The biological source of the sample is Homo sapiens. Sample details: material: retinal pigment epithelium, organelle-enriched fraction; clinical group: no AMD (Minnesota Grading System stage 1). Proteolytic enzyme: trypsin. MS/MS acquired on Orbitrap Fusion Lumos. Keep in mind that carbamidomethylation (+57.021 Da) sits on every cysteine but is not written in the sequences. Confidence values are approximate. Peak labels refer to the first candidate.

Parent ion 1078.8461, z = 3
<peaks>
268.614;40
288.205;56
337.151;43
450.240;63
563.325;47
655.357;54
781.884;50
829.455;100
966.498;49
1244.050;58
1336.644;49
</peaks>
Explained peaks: y2 (288.205) | b4 (337.151) | b5 (450.240) | b6 (563.325) | y16²⁺ (781.884) | y9 (829.455) | y10 (966.498)
Interpretation: [Gln->pyro-Glu]-QAPGLLWDASHQQEQPTSSSHHGGAGAVEIR (low, 60%)
Precursor neutral mass: 3233.516 Da